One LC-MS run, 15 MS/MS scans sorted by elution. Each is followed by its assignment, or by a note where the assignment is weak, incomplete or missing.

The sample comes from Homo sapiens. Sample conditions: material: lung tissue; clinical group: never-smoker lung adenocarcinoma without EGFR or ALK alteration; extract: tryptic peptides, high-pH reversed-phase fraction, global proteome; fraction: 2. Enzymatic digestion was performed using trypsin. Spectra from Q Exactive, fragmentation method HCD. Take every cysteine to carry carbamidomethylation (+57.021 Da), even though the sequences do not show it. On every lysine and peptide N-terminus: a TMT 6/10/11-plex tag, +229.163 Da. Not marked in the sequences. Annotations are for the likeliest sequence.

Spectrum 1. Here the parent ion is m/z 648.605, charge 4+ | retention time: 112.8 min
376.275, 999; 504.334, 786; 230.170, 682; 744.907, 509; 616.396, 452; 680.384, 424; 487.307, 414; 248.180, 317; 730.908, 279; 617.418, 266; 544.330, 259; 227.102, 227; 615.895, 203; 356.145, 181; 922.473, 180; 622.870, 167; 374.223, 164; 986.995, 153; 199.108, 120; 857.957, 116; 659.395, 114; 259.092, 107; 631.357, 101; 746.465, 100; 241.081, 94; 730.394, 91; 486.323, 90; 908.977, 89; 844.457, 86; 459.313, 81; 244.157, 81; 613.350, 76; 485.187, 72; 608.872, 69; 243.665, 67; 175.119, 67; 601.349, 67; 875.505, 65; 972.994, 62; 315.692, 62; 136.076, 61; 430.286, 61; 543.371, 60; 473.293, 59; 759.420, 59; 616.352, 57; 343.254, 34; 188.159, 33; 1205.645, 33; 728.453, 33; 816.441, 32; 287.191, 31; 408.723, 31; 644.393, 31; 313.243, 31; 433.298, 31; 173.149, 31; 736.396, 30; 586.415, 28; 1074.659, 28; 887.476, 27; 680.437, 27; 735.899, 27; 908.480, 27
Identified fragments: 199.108 (EP-CO internal), 227.102 (EP internal), 230.170 (whole tag), 241.081 (EE-H2O internal), 244.157 (y2-NH3^2+), 259.092 (EE internal), 287.191 (b1), 356.145 (EPE internal), 374.223 (b2), 376.275 (y1), 459.313 (a3), 473.293 (KD internal), 485.187 (EPEE internal), 486.323 (y2-H2O), 487.307 (b3), 504.334 (y2), 544.330 (b4), 601.349 (GAKD internal), 613.350 (b5-H2O), 617.418 (y3), 622.870 (b9^2+), 631.357 (b5), 680.384 (b10^2+), 728.453 (y4-H2O), 735.899 (b11-H2O^2+), 736.396 (b11-NH3^2+), 744.907 (b11^2+), 746.465 (y4), 759.420 (b6), 816.441 (b7), 857.957 (b13^2+), 875.505 (y5), 887.476 (b8), 922.473 (b14^2+), 986.995 (b15^2+)
Top candidate: GSLGSQGAKDEPEEELQK with an M+2 precursor (99%)
Observed mass: 2590.391 Da (M+2 peak)

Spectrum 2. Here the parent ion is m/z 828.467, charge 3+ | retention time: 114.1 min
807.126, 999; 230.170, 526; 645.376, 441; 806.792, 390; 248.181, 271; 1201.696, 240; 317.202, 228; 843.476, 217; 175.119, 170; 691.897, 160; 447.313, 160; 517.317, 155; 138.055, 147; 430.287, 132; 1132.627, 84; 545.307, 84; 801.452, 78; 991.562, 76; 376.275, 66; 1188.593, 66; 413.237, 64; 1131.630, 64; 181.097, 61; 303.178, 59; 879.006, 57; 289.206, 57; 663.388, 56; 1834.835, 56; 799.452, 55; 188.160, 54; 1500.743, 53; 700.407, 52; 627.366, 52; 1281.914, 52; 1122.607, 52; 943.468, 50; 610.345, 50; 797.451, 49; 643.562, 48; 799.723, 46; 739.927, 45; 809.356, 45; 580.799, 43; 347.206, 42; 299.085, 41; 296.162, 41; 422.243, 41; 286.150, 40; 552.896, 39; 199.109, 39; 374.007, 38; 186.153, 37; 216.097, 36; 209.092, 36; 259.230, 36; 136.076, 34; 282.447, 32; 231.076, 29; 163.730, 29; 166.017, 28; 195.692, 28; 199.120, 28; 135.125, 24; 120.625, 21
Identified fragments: 230.170 (whole tag), 289.206 (a1), 296.162 (PTP internal), 317.202 (b1), 376.275 (y1), 430.287 (b2), 447.313 (y2), 517.317 (b3), 627.366 (b4-H2O), 645.376 (b4), 663.388 (y4), 806.792 (precursor-CH4SO^3+), 807.126 (precursor-CH4SO^3+ M+1), 843.476 (b6), 991.562 (y7), 1201.696 (y9)
Top candidate: SLSQPTPPPM[Oxidation]PILSQSEAK with an M+1 precursor (45%); else SLSQPTP[Oxidation]PPMPILSQSEAK with an M+1 precursor (15%); else SLSQPTPP[Oxidation]PMPILSQSEAK with an M+1 precursor (15%); else SLSQPTPPP[Oxidation]MPILSQSEAK with an M+1 precursor (15%)
Observed mass: 2482.379 Da (M+1 peak)

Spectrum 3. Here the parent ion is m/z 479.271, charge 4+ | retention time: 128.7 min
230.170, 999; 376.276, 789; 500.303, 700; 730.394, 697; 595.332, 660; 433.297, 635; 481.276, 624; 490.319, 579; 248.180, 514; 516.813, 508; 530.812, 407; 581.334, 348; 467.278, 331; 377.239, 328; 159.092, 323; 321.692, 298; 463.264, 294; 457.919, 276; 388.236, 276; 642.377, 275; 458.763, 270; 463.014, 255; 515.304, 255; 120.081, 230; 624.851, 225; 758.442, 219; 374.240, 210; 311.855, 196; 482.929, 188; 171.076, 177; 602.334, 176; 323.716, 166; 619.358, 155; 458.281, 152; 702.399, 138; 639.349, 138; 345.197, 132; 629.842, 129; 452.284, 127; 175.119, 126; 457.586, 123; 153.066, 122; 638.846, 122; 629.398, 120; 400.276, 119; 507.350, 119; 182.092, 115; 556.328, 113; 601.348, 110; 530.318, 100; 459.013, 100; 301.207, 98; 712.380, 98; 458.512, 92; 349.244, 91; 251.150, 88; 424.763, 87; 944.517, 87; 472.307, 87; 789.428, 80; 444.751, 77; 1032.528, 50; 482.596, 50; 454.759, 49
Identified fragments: 120.081 (imm. F), 159.092 (imm. W), 230.170 (whole tag), 323.716 (b3^2+), 349.244 (a1), 376.276 (y1), 377.239 (b1), 388.236 (b4^2+), 433.297 (y2), 463.014 (precursor-CH4SO^4+), 463.264 (precursor-CH4SO^4+ M+1), 472.307 (b2-H2O), 481.276 (b5^2+), 490.319 (b2), 530.812 (b6^2+), 595.332 (b7^2+), 629.398 (b3-NH3), 629.842 (b8-H2O^2+), 638.846 (b8^2+), 639.349 (b8^2+ M+1), 758.442 (b4-NH3), 789.428 (y6-CH4SO), 944.517 (b5-NH3)
Top candidate: FLREWVESM[Oxidation]GGK with an M+1 precursor (90%)
Observed mass: 1913.055 Da (M+1 peak)

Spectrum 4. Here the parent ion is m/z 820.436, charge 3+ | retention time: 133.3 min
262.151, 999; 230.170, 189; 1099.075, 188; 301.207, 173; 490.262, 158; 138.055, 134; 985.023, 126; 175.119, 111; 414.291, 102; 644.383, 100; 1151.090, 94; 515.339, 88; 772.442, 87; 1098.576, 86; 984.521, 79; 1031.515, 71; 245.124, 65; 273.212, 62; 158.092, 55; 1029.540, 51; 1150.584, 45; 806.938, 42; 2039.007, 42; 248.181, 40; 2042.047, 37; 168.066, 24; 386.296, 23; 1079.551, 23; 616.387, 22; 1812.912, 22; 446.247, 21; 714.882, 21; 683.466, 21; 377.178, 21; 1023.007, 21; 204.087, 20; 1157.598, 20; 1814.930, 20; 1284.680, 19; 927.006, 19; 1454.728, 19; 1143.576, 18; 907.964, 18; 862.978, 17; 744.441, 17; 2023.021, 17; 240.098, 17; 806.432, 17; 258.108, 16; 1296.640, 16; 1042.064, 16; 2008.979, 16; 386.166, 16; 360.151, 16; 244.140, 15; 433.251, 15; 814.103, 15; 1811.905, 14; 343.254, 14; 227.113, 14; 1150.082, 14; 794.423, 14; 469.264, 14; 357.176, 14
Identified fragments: 158.092 (y1-NH3), 175.119 (y1), 230.170 (whole tag), 240.098 (EQ-H2O internal), 244.140 (y2-H2O), 245.124 (y2-NH3), 258.108 (EQ internal), 262.151 (y2), 273.212 (a1), 301.207 (b1), 357.176 (LQD internal), 360.151 (y3-NH3), 377.178 (y3), 386.166 (EQQ internal), 386.296 (a2), 414.291 (b2), 490.262 (y4), 515.339 (b3), 616.387 (a4), 644.383 (b4), 714.882 (y12^2+), 744.441 (a5), 772.442 (b5), 806.432 (b12^2+), 806.938 (b12^2+ M+1), 862.978 (b13^2+), 927.006 (b14^2+), 984.521 (b15^2+), 985.023 (b15^2+ M+1), 1029.540 (b7), 1031.515 (y9), 1098.576 (b17^2+), 1099.075 (b17^2+ M+1), 1157.598 (b8)
Top candidate: ALTEQQEQLRGQLQDLDSR with an M+2 precursor (99%)
Observed mass: 2458.286 Da (M+2 peak)

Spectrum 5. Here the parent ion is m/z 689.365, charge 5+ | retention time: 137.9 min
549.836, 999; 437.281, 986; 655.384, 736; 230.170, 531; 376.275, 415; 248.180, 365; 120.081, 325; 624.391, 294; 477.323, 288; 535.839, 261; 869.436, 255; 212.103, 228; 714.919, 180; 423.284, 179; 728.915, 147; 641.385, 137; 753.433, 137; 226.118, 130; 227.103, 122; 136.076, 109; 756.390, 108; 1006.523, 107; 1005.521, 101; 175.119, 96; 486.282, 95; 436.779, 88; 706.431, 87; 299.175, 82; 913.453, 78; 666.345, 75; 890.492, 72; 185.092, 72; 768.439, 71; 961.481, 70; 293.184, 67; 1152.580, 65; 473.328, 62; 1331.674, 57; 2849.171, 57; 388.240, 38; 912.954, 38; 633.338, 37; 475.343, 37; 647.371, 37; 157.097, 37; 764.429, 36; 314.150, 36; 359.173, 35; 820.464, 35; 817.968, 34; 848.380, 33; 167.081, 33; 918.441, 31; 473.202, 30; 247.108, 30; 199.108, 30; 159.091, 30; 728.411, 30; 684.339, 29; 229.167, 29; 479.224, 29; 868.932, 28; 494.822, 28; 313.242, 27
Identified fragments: 120.081 (imm. F), 136.076 (imm. Y), 157.097 (PS-CO internal), 167.081 (PS-H2O internal), 185.092 (PS internal), 199.108 (PE-CO internal), 212.103 (PN internal), 226.118 (PQ internal), 227.103 (PE internal), 230.170 (whole tag), 359.173 (PNF internal), 376.275 (y1), 388.240 (b2), 437.281 (b4^2+), 477.323 (y2), 549.836 (b6^2+), 624.391 (y3), 633.338 (y8^2+), 655.384 (b8^2+), 728.915 (b9^2+), 753.433 (y4), 768.439 (b10-H2O^2+), 890.492 (y5), 1005.521 (y6), 1006.523 (y6 M+1), 1152.580 (y7)
Top candidate: ASQKPQPNFPSPEYM[Oxidation]IFDHEFTK with an M+1 precursor (65%); else ASQKPQPNFP[Oxidation]SPEYMIFDHEFTK with an M+1 precursor (10%); else ASQKPQPNFPSP[Oxidation]EYMIFDHEFTK with an M+1 precursor (10%)
Observed mass: 3441.789 Da (M+1 peak)

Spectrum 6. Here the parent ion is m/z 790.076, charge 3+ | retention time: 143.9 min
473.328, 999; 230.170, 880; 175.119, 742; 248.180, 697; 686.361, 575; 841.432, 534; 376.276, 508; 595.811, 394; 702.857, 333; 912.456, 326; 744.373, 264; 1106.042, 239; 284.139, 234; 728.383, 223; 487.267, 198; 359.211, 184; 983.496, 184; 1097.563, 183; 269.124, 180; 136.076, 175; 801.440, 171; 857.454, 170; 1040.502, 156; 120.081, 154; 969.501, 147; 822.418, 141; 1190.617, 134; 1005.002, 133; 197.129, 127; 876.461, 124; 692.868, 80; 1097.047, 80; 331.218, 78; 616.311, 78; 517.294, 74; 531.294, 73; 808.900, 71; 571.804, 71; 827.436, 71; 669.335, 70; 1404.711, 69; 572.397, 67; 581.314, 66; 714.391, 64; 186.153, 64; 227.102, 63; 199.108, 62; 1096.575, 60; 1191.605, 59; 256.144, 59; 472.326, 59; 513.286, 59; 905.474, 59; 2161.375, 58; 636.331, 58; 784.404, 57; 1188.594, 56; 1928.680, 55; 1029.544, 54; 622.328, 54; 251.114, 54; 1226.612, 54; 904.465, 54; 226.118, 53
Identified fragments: 175.119 (y1), 230.170 (whole tag), 331.218 (a1), 359.211 (b1), 487.267 (b2), 571.804 (b7^2+), 616.311 (b3), 636.331 (b8^2+), 669.335 (y5-NH3), 686.361 (y5), 692.868 (b9^2+), 728.383 (b10^2+), 744.373 (b4), 841.432 (b12^2+), 857.454 (b5), 876.461 (y14^2+), 912.456 (y7), 983.496 (y8), 1005.002 (y16^2+), 1096.575 (y9), 1097.047 (b16^2+)
Top candidate: EQEQLERELAPEPWVER with an M+1 precursor (99%)
Observed mass: 2367.206 Da (M+1 peak)

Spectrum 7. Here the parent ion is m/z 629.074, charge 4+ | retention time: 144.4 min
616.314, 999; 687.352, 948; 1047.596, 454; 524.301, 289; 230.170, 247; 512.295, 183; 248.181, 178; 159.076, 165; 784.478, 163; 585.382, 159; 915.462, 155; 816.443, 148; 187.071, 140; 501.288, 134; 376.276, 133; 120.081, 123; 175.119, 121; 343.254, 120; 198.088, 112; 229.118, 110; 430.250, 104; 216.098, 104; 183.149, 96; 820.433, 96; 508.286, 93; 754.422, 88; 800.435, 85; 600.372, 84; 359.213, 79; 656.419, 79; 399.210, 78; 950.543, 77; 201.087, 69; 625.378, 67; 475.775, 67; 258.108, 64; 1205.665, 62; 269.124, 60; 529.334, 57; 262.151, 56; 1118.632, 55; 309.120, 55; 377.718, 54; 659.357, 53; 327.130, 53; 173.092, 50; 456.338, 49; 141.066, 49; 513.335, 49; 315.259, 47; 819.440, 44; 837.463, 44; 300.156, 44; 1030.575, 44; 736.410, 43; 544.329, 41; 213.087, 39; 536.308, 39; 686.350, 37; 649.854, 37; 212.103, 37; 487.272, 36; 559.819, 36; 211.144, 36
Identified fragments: 141.066 (AS-H2O internal), 159.076 (AS internal), 173.092 (AE-CO internal), 175.119 (y1), 183.149 (PL-CO internal), 187.071 (AD internal), 198.088 (GAS-H2O internal), 201.087 (AE internal), 211.144 (PL internal), 216.098 (GAS internal), 229.118 (ID internal), 230.170 (whole tag), 258.108 (AAD internal), 262.151 (y2), 300.156 (DAI internal), 359.213 (b1), 377.718 (y6^2+), 399.210 (y3), 430.250 (b2), 501.288 (b3), 512.295 (y4), 616.314 (b4), 625.378 (y5), 659.357 (a5), 687.352 (b5), 736.410 (y6-H2O), 754.422 (y6), 800.435 (b6), 837.463 (y7-CH4SO), 915.462 (b7), 950.543 (y8-CH4SO), 1047.596 (y9-CH4SO), 1118.632 (y10-CH4SO), 1205.665 (y11-CH4SO)
Top candidate: EAADAIDAEGASAPLM[Oxidation]ELLHSR with an M+1 precursor (85%); else EAADAIDAEGASAP[Oxidation]LMELLHSR with an M+1 precursor (5%)
Observed mass: 2512.267 Da (M+1 peak)

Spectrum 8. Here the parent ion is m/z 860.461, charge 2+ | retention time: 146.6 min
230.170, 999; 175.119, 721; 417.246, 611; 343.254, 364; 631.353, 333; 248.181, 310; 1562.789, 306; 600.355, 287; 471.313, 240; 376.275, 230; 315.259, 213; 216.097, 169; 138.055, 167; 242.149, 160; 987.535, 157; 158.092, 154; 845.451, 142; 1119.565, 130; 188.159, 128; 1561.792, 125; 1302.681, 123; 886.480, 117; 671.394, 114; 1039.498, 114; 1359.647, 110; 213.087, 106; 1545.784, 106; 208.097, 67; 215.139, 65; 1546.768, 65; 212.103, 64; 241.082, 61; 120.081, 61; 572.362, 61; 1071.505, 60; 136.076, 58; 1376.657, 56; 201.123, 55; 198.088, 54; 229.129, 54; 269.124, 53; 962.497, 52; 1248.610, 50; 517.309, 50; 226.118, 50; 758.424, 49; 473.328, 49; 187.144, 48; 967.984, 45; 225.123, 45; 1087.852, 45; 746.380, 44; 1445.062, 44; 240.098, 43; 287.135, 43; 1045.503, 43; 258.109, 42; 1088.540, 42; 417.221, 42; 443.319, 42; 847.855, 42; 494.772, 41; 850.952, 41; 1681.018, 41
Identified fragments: 158.092 (y1-NH3), 175.119 (y1), 187.144 (TI-CO internal), 198.088 (SQ-H2O internal), 201.123 (IS internal), 215.139 (TI internal), 216.097 (SQ internal), 230.170 (whole tag), 240.098 (QE-H2O internal), 258.109 (QE internal), 287.135 (y2-NH3), 315.259 (a1), 343.254 (b1), 417.221 (y7^2+), 417.246 (y3), 443.319 (a2), 471.313 (b2), 572.362 (a3), 600.355 (b3), 671.394 (b4), 758.424 (b5), 850.952 (precursor-H2O^2+), 886.480 (b6), 987.535 (b7), 1119.565 (y10), 1248.610 (y11), 1302.681 (b10), 1359.647 (y12-NH3), 1376.657 (y12)
Top candidate: LQEASQTISDLER with an M+1 precursor (99%)
Observed mass: 1718.907 Da (M+1 peak)

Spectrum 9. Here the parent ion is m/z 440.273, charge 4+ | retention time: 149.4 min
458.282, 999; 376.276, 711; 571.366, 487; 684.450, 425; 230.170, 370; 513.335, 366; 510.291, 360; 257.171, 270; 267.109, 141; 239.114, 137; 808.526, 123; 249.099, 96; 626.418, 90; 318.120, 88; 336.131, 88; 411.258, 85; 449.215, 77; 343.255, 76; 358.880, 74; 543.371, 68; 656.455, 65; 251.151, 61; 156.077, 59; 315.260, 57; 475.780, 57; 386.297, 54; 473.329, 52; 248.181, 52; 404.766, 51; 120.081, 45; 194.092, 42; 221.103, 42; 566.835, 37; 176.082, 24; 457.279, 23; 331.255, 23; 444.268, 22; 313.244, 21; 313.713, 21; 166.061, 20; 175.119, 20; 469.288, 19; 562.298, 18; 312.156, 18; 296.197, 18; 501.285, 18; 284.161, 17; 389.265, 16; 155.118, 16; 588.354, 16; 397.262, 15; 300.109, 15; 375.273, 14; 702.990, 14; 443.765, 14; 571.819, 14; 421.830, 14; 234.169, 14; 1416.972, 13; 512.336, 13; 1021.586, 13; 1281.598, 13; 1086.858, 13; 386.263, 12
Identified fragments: 230.170 (whole tag), 239.114 (HE-CO internal), 249.099 (HE-H2O internal), 251.151 (IH internal), 257.171 (y2^2+), 267.109 (HE internal), 296.197 (S[Dehydrated]IL internal), 312.156 (ES[Dehydrated]I internal), 313.713 (y3^2+), 315.260 (a1), 318.120 (HES[Dehydrated]-H2O internal), 336.131 (HES[Dehydrated] internal), 343.255 (b1), 358.880 (y7^3+), 376.276 (y1), 404.766 (y5^2+), 411.258 (b5^2+), 449.215 (IHES[Dehydrated] internal), 458.282 (b2), 469.288 (y6^2+), 475.780 (b6^2+), 501.285 (b7-H2O^2+), 510.291 (b7^2+), 513.335 (y2), 543.371 (a3), 566.835 (b8^2+), 571.366 (b3), 626.418 (y3), 656.455 (a4), 684.450 (b4), 808.526 (y5)
Top candidate: LDLIHES[Dehydrated]ILHK (90%)
Observed mass: 1757.063 Da

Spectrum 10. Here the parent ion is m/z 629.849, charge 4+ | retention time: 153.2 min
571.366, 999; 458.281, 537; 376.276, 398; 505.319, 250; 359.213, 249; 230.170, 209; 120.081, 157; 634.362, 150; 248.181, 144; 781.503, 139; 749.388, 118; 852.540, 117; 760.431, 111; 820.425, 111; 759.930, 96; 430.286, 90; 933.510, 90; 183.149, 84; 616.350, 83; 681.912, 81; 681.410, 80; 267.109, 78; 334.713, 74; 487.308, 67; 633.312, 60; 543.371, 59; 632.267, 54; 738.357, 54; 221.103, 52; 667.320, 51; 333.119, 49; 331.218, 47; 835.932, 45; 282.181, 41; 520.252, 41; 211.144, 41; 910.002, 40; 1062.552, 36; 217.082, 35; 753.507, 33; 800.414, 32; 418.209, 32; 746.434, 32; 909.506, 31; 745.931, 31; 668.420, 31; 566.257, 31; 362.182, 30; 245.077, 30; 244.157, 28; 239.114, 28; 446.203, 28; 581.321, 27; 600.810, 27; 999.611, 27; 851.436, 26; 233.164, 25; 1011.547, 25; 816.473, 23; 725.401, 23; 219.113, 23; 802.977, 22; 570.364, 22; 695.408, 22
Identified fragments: 120.081 (imm. F), 183.149 (LP-CO internal), 211.144 (LP internal), 217.082 (DE-CO internal), 219.113 (AF internal), 230.170 (whole tag), 239.114 (HE-CO internal), 244.157 (y2-H2O^2+), 245.077 (DE internal), 267.109 (HE internal), 282.181 (PLA internal), 331.218 (a1), 359.213 (b1), 376.276 (y1), 430.286 (a2), 458.281 (b2), 487.308 (y2-H2O), 505.319 (y2), 543.371 (a3), 571.366 (b3), 616.350 (y3-H2O), 634.362 (y3), 668.420 (b4), 749.388 (y4), 753.507 (a5), 781.503 (b5), 820.425 (y5), 852.540 (b6), 933.510 (y6), 999.611 (b7), 1062.552 (y7)
Top candidate: EVLPLAFLGM[Oxidation]HEIADEEK with an M+1 precursor (90%)
Observed mass: 2515.367 Da (M+1 peak)

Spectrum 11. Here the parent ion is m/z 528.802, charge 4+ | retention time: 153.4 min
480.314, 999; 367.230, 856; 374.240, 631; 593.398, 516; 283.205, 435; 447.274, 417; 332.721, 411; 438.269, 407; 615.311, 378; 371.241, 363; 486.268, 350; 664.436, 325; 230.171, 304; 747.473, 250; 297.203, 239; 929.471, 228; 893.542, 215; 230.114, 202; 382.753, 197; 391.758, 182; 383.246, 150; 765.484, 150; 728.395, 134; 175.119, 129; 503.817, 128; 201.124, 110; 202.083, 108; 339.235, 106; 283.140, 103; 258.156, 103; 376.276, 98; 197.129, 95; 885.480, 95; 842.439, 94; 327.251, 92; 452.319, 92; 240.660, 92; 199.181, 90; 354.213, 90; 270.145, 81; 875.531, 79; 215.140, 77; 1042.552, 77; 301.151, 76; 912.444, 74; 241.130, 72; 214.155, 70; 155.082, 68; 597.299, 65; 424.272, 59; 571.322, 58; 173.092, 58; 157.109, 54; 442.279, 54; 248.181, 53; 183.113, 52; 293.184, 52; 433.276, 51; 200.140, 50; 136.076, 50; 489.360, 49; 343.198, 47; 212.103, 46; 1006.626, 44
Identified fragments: 155.082 (AT-H2O internal), 157.109 (y1-H2O), 173.092 (AT internal), 175.119 (y1), 183.113 (LS-H2O internal), 201.124 (LS internal), 202.083 (SN internal), 212.103 (TQ-H2O internal), 230.114 (TQ internal), 230.171 (whole tag), 240.660 (b2^2+), 258.156 (y2-CH4SO), 283.140 (ATQ-H2O internal), 297.203 (b3^2+), 301.151 (ATQ internal), 332.721 (b4^2+), 339.235 (a1), 343.198 (TQL internal), 367.230 (b1), 371.241 (y3-CH4SO), 374.240 (b5-H2O^2+), 383.246 (b5^2+), 438.269 (b6-H2O^2+), 447.274 (b6^2+), 452.319 (a2), 480.314 (b2), 486.268 (y4-CH4SO), 503.817 (b7^2+), 593.398 (b3), 615.311 (y5-CH4SO), 664.436 (b4), 728.395 (y6-CH4SO), 747.473 (b5-H2O), 765.484 (b5), 842.439 (y7-CH4SO), 875.531 (b6-H2O), 893.542 (b6), 929.471 (y8-CH4SO), 1006.626 (b7), 1042.552 (y9-CH4SO)
Top candidate: HLIATQLLSNLEDIM[Oxidation]R (90%)
Observed mass: 2111.179 Da

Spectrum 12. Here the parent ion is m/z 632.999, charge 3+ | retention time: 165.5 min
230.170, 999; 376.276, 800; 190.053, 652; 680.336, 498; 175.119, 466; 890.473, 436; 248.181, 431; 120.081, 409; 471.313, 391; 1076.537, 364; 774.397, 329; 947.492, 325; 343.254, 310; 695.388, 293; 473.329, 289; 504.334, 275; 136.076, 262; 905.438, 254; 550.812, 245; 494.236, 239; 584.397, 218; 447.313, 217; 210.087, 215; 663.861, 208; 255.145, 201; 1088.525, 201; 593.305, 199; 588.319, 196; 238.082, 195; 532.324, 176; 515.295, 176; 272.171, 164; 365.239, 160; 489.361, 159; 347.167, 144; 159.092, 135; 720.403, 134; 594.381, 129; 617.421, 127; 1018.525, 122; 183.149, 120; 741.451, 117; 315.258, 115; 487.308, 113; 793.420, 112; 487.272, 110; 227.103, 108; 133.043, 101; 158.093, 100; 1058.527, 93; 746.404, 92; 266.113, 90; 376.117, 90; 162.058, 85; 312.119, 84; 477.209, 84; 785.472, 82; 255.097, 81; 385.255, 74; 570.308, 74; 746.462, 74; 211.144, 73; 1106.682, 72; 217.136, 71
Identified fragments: 120.081 (imm. F), 133.043 (imm. C(cam)), 136.076 (imm. Y), 158.093 (y1-NH3), 175.119 (y1), 230.170 (whole tag), 255.145 (y2-NH3), 272.171 (y2), 315.258 (a1), 343.254 (b1), 385.255 (y3), 471.313 (b2), 515.295 (y4-NH3), 532.324 (y4), 584.397 (b3), 695.388 (y5), 1088.525 (b7)
Top candidate: IQLCDNDIYFIPR with an M+1 precursor (98%)
Observed mass: 1895.975 Da (M+1 peak)

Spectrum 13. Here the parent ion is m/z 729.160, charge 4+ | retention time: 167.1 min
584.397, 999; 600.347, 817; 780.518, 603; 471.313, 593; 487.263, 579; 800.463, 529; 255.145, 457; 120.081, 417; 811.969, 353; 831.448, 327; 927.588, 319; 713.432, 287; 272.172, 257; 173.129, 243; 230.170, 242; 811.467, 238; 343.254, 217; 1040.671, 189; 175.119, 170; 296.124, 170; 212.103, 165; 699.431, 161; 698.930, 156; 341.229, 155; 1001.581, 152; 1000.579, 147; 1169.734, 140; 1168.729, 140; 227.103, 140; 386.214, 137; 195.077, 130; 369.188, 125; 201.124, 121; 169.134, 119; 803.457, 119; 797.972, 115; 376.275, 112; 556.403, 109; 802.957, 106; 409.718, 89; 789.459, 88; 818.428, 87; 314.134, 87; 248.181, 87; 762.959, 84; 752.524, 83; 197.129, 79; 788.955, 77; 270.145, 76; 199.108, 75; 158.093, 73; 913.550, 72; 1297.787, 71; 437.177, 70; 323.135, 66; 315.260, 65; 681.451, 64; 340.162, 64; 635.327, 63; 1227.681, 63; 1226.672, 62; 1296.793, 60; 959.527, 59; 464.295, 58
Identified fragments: 120.081 (imm. F), 158.093 (y1-NH3), 169.134 (PV-CO internal), 173.129 (SL-CO internal), 175.119 (y1), 197.129 (PV internal), 199.108 (PE-CO internal), 201.124 (SL internal), 212.103 (NP internal), 227.103 (PE internal), 230.170 (whole tag), 255.145 (y2-NH3), 272.172 (y2), 296.124 (PES-H2O internal), 314.134 (PES internal), 315.260 (a1), 340.162 (QNP internal), 343.254 (b1), 369.188 (y3-NH3), 386.214 (y3), 471.313 (b2), 487.263 (y4), 556.403 (a3), 584.397 (b3), 600.347 (y5), 681.451 (b4), 713.432 (y6), 752.524 (a5), 780.518 (b5), 800.463 (y7), 913.550 (y8), 927.588 (b6), 1000.579 (y9), 1001.581 (y9 M+1), 1040.671 (b7), 1168.729 (b8), 1169.734 (b8 M+1), 1226.672 (y11), 1227.681 (y11 M+1), 1296.793 (b9), 1297.787 (b9 M+1)
Top candidate: LQLPVFLQQM[Oxidation]QNPESLSILTNPR with an M+2 precursor (85%)
Observed mass: 2912.611 Da (M+2 peak)

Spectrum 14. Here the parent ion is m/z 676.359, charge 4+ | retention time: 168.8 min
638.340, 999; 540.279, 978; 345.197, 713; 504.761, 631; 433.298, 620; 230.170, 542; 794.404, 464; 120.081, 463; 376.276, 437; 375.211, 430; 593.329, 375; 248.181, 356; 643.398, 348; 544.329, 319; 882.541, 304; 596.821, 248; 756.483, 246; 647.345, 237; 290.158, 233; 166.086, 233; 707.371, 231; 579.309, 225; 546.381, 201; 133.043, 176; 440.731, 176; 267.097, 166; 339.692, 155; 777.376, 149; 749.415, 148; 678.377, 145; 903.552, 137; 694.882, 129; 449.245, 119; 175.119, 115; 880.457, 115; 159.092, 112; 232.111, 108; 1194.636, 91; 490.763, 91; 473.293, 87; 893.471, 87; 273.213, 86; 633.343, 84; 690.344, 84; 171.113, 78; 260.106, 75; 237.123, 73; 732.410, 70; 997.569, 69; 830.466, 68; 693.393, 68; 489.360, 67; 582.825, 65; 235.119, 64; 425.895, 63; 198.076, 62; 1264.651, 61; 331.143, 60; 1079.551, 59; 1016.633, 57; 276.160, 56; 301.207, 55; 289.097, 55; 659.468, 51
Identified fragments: 133.043 (imm. C(cam)), 171.113 (VA internal), 230.170 (whole tag), 232.111 (MQ-CO internal), 235.119 (PH internal), 260.106 (MQ internal), 289.097 (GAC internal), 290.158 (b3^2+), 331.143 (AMQ internal), 339.692 (b4^2+), 345.197 (b1), 375.211 (b5^2+), 376.276 (y1), 433.298 (y2), 440.731 (b6^2+), 504.761 (b7^2+), 540.279 (b8^2+), 579.309 (b3), 593.329 (y3), 596.821 (b9^2+), 638.340 (b10-H2O^2+), 647.345 (b10^2+), 678.377 (b4), 690.344 (y4-NH3), 694.882 (b11-H2O^2+), 707.371 (y4), 749.415 (b5), 777.376 (y5-NH3), 794.404 (y5), 880.457 (b6), 893.471 (y6), 1079.551 (b8)
Top candidate: DPHVAMQALTLLGACVSNCGK with an M+2 precursor (99%)
Observed mass: 2701.407 Da (M+2 peak)

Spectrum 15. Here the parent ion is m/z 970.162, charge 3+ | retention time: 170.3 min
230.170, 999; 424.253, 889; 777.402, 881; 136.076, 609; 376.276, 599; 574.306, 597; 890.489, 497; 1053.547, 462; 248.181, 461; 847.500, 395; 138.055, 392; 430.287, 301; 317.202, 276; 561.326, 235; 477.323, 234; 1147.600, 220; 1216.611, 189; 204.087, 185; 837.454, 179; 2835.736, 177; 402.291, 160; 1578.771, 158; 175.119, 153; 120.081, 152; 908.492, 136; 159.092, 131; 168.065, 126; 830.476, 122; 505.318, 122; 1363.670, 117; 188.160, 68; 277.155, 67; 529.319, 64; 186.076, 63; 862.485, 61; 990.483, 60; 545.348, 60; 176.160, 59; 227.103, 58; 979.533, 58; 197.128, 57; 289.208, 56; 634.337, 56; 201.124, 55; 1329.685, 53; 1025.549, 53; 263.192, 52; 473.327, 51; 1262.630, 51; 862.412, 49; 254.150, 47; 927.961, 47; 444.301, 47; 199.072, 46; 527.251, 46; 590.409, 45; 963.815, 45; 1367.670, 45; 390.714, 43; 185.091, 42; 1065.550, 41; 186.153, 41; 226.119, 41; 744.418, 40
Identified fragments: 136.076 (imm. Y), 159.092 (imm. W), 201.124 (LS internal), 230.170 (whole tag), 277.155 (LY internal), 289.208 (a1), 317.202 (b1), 376.276 (y1), 402.291 (a2), 424.253 (y4^2+), 430.287 (b2), 505.318 (y2), 527.251 (YYLS internal), 561.326 (b3), 574.306 (y8^2+), 777.402 (b5), 830.476 (y4-NH3), 847.500 (y4), 862.485 (a6), 890.489 (b6), 927.961 (y14^2+), 963.815 (precursor-H2O^3+), 1025.549 (a7), 1053.547 (b7), 1147.600 (y8), 1216.611 (b8), 1262.630 (y9), 1329.685 (b9), 1363.670 (y10), 1578.771 (y12)
Top candidate: SIMTDLYYLSQTDGAGDWREK with an M+1 precursor (99%)
Observed mass: 2907.464 Da (M+1 peak)